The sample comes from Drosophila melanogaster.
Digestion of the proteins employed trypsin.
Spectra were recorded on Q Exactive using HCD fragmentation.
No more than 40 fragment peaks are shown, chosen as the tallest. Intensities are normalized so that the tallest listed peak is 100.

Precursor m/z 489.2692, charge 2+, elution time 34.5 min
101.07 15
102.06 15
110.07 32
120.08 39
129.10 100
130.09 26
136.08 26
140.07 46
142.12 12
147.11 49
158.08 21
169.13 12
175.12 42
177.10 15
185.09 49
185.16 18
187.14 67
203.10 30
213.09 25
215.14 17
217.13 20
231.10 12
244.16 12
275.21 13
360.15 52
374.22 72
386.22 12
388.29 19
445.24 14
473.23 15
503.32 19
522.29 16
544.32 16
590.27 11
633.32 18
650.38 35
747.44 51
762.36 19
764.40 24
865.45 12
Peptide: ETPFDLKK 99%
PTMs: none; Molecular formula: C45H72N10O14; Calculated mass: 976.5229 Da; Precursor error: +0.9 ppm; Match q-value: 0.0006; Neutral mass: 976.524 Da
Fragment annotation:
101.07 15 ?
102.06 15 a1
110.07 32 ?
120.08 39 immonium F
129.10 100 y1-H2O
130.09 26 y1-NH3
136.08 26 ?
140.07 46 ?
142.12 12 ?
147.11 49 y1
158.08 21 ?
169.13 12 ?
175.12 42 ?
177.10 15 ?
185.09 49 ?
185.16 18 ?
187.14 67 ?
203.10 30 a2
213.09 25 b2-H2O
215.14 17 ?
217.13 20 ?
231.10 12 b2
244.16 12 ?
275.21 13 y2
360.15 52 internal PFD
374.22 72 y6^2
386.22 12 ?
388.29 19 y3
445.24 14 ?
473.23 15 ?
503.32 19 y4
522.29 16 ?
544.32 16 ?
590.27 11 ?
633.32 18 ?
650.38 35 y5
747.44 51 y6
762.36 19 ?
764.40 24 ?
865.45 12 ?